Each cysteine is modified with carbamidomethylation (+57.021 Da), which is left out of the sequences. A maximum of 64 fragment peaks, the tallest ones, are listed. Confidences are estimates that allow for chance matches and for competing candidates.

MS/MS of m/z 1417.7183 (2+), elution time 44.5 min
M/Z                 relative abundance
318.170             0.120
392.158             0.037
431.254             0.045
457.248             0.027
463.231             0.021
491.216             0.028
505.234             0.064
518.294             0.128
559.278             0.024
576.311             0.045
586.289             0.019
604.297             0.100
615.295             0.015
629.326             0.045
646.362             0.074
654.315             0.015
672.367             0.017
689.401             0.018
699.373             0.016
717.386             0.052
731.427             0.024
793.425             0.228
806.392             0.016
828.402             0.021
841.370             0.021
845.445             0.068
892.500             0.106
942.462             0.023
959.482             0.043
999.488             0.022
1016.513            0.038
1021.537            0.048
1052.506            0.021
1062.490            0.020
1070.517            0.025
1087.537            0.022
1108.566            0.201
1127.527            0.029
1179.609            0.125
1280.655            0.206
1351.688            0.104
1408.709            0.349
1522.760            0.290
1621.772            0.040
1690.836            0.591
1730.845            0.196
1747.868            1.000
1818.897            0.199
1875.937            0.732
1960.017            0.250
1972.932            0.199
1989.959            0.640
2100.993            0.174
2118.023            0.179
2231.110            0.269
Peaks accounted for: [(431.25, "y5"), (518.29, "y6"), (646.36, "y7"), (793.43, "y8"), (892.50, "y9"), (1021.54, "y10"), (1108.57, "y11"), (1179.61, "y12"), (1280.66, "y13"), (1351.69, "y14"), (1408.71, "y15"), (1522.76, "y16"), (1690.84, "y18"), (1747.87, "y19"), (1818.90, "y20"), (1875.94, "y21"), (1989.96, "y22"), (2118.02, "y23"), (2231.11, "y24"), (505.23, "b4"), (604.30, "b5"), (717.39, "b6"), (845.45, "b7"), (959.48, "b8"), (1016.51, "b9"), (1087.54, "b10"), (629.33, "y7-NH3"), (1730.85, "y19-NH3"), (1972.93, "y22-NH3"), (2100.99, "y23-NH3"), (586.29, "b5-H2O"), (699.37, "b6-H2O"), (828.40, "b7-NH3"), (942.46, "b8-NH3"), (999.49, "b9-NH3"), (1070.52, "b10-NH3"), (1127.53, "b11-NH3"), (491.22, "internal-FEDV")]
Candidates:
* LFEDVLQNGAGPANGATASEVFQSLGGGK, high, 90%
Modified residues: none | Molecular formula: C123H192N34O43 | Monoisotopic mass: 2833.3883 Da | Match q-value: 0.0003 | Measured neutral mass: 2833.422 Da

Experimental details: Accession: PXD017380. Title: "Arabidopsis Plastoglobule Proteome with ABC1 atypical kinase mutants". The sample is from Arabidopsis thaliana. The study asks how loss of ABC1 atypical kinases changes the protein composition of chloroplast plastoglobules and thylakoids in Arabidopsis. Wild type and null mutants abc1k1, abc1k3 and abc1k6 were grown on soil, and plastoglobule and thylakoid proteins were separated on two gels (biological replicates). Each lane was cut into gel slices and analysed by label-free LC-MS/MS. Experimental condition: strain: Col-0; time: 2.5 weeks growth; medium: soil, 16 hour photoperiod. Enzymatic digestion was performed using trypsin. Measurements were performed with Q Exactive as the instrument.